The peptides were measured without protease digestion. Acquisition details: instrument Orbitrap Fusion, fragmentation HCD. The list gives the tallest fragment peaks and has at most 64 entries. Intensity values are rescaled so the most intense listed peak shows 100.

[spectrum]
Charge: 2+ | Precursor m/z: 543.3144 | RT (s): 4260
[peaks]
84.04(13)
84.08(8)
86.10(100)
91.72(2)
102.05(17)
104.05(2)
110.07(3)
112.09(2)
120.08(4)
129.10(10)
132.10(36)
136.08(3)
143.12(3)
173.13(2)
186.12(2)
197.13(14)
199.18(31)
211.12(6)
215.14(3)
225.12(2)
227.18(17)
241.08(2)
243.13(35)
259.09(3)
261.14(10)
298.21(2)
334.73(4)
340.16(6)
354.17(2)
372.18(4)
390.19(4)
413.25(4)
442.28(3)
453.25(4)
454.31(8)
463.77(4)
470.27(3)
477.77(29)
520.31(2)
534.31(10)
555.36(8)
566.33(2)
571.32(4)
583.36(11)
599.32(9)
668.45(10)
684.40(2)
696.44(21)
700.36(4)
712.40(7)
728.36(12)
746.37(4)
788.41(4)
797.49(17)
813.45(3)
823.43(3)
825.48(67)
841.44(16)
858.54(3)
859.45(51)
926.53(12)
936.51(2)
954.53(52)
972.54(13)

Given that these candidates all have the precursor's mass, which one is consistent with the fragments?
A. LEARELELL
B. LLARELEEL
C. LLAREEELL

Answer: B (LLARELEEL). The number of matched b and y ions is 9 for A, 15 for B and 12 for C.

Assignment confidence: 99%
Labelled peaks: 132.10 y1, 261.14 y2, 390.19 y3, 788.41 y6, 859.45 y7, 972.54 y8, 227.18 b2, 298.21 b3, 454.31 b4, 583.36 b5, 696.44 b6, 825.48 b7, 413.25 b7^2, 954.53 b8, 477.77 b8^2, 243.13 y2-H2O, 372.18 y3-H2O, 841.44 y7-H2O, 566.33 b5-NH3, 936.51 b8-H2O, 199.18 a2, 555.36 a5, 668.45 a6, 797.49 a7, 926.53 a8, 534.31 parent-H2O^2, 241.08 internal EE-H2O, 259.09 internal EE, 470.27 internal LARE, 84.04 immonium E-H2O, 86.10 immonium L/I, 102.05 immonium E, 112.09 immonium R-NH3